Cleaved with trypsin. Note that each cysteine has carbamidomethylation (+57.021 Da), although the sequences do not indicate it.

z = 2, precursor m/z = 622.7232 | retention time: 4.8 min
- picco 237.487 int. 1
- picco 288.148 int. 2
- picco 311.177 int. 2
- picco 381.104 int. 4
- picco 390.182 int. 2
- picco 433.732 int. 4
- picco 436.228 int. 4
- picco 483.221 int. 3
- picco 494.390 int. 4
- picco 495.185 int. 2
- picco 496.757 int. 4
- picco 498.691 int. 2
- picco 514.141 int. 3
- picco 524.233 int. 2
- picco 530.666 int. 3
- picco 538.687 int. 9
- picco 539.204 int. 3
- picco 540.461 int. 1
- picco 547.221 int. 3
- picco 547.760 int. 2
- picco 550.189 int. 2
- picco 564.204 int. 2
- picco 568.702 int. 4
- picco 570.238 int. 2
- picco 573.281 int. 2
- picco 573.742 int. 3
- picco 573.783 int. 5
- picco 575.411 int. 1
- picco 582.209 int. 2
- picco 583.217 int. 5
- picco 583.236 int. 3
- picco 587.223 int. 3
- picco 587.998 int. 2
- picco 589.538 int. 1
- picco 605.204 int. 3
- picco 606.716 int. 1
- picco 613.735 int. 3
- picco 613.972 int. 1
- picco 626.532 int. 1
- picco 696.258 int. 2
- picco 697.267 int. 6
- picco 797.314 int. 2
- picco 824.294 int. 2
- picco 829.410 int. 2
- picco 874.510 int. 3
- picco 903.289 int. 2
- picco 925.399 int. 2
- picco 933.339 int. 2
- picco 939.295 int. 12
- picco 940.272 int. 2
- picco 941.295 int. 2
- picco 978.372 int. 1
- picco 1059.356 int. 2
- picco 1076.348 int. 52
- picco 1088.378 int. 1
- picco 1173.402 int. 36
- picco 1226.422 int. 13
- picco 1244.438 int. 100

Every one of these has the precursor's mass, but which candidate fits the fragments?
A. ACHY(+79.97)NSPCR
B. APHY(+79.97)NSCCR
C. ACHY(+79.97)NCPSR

Result: B, APHY(+79.97)NSCCR.

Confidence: 99%
Fragment assignments:
1244.438  precursor
1076.348  y7
1173.402  y8
939.295  y6
573.742  precursor-H3PO4++
582.209  y4
696.258  y5
564.204  y4-H2O
495.185  y3
288.148  b3-H2O